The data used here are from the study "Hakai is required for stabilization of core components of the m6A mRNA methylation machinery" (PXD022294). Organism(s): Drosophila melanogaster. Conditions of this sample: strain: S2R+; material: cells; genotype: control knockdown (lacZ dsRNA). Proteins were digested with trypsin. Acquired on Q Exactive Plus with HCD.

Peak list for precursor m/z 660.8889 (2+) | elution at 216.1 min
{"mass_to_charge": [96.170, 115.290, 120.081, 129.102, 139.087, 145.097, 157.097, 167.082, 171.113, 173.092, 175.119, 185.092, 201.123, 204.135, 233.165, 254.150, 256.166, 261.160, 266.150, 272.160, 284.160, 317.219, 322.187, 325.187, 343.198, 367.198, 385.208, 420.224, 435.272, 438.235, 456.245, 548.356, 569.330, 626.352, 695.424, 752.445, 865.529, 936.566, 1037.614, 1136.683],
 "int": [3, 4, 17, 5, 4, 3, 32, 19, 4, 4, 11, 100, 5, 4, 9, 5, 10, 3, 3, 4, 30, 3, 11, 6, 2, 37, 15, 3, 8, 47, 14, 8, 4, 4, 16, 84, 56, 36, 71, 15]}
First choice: [Acetyl]-AAVTAIGFILFR (probable)
Precursor mass error: +2.3 ppm
Backbone bonds with an ion: 10 of 11
Source protein: 26S proteasome non-ATPase regulatory subunit 1 (Rpn2, Q9V3P6)
Stretches of unproven order: A1-A2
Assignments:
| m/z | ion |
|---|---|
| 185.092 | b2 |
| 752.445 | y6 |
| 1037.614 | y9 |
| 865.529 | y7 |
| 438.235 | b5-H2O |
| 367.198 | b4-H2O |
| 936.566 | y8 |
| 157.097 | a2 |
| 284.160 | b3 |
| 167.082 | b2-H2O |
| 120.081 | F immonium |
| 695.424 | y5 |
| 1136.683 | y10 |
| 385.208 | b4 |
| 456.245 | b5 |
| 175.119 | y1 |
| 322.187 | y2 |
| 256.166 | a3 |
| 233.165 | internal-FI-CO |
| 548.356 | y4 |
| 435.272 | y3 |
| 254.150 | internal-AVT-H2O |
| 201.123 | internal-VT |
| 569.330 | b6 |
| 173.092 | internal-TA |
| 626.352 | b7 |
| 171.113 | internal-AV |
| 272.160 | internal-AVT |
| 261.160 | internal-FI |
| 266.150 | b3-H2O |
| 145.097 | internal-TA-CO |
| 343.198 | internal-AVTA |